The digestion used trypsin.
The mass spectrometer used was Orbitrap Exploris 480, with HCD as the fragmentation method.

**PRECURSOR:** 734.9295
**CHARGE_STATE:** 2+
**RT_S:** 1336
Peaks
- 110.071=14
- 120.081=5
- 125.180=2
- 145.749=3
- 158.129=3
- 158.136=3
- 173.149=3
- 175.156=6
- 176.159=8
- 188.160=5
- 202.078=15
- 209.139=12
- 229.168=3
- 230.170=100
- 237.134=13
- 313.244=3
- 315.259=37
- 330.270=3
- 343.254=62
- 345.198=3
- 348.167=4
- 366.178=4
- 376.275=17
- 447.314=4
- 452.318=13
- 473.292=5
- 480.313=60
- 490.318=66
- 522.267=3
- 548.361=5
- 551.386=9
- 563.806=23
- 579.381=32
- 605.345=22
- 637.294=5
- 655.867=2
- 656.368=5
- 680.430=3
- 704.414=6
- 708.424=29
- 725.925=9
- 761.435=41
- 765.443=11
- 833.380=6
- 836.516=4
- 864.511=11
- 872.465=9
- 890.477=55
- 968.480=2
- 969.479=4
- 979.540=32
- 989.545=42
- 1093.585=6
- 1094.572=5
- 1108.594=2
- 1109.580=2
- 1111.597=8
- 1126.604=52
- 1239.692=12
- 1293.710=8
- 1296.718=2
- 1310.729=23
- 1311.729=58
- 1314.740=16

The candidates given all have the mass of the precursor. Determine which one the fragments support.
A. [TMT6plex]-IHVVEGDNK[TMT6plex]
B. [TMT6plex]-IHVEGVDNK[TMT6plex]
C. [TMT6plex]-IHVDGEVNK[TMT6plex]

B. b and y ions matched: 13 for A, 17 for B and 11 for C.

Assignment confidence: 99%
Labelled peaks: {"110.071": "imm(H)", "209.139": "internal-HV-CO", "230.170": "tag ion", "237.134": "internal-HV", "315.259": "a1", "343.254": "b1", "348.167": "internal-HVE-H2O", "366.178": "internal-HVE", "376.275": "y1", "452.318": "a2", "473.292": "y2-NH3", "480.313": "b2", "490.318": "y2", "551.386": "a3", "563.806": "y8²⁺", "579.381": "b3", "605.345": "y3", "680.430": "a4", "704.414": "y4", "708.424": "b4", "725.925": "parent-H2O²⁺", "761.435": "y5", "765.443": "b5", "836.516": "a6", "864.511": "b6", "872.465": "y6-H2O", "890.477": "y6", "979.540": "b7", "989.545": "y7", "1093.585": "b8", "1108.594": "y8-H2O", "1109.580": "y8-NH3", "1126.604": "y8"}